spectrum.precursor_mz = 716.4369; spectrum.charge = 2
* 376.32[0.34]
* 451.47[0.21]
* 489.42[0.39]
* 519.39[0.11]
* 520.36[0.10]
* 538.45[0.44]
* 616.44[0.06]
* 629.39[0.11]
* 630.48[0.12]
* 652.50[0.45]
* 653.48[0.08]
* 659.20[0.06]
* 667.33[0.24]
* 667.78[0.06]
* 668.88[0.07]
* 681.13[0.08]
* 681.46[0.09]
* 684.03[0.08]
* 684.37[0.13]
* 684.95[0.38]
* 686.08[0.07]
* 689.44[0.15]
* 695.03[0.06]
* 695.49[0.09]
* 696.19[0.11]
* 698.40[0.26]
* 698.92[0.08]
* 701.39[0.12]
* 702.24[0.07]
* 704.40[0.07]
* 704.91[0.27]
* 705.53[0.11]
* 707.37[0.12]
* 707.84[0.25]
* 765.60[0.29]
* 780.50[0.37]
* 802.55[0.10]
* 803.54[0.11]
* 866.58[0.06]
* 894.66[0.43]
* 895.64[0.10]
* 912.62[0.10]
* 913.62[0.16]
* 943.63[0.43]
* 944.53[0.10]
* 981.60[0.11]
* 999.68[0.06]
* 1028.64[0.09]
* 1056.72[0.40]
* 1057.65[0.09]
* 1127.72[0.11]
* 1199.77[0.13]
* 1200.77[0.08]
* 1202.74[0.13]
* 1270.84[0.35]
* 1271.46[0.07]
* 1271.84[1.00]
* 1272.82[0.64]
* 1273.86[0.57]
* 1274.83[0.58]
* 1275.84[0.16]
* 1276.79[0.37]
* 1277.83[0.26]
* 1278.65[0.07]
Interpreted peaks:
y1 +K[TMTpro] 451.47
y2 +S 538.45
y3 +E 667.33
y4 +L 780.50
y5 +Y 943.63
y6 +L 1056.72
b1 +[TMTpro]-A 376.32
b2 +L 489.42
b3 +Y 652.50
b4 +L 765.60
b5 +E 894.66
b6 +S 981.60
a5 866.58
precursor-H2O 2+ 707.84
b3 13C 653.48
b5 13C 895.64
y5 13C 944.53
y6 13C 1057.65
Candidate: [TMTpro]-ALYLESK[TMTpro], probability 0.98
Mods: a TMTpro tag on the N-terminus and a TMTpro tag on K7; Precursor error: -2.6 ppm; Bond coverage: 6 of 6; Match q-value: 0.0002; Neutral mass: 1430.859 Da; Order taken from the database: none

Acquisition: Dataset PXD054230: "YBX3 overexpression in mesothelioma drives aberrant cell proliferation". Sample origin: Homo sapiens. The sample: material: cultured cells; extract: OOPS interface (RNA-bound proteins); mixed conditions: mesothelioma patient-derived cell lines 7T, 8T, 13T and healthy primary control cells. Protein cleavage by trypsin. Fragment spectra were generated by CID and measured on Orbitrap Fusion Lumos. Fragment masses are of low resolution, good to about 0.5 m/z.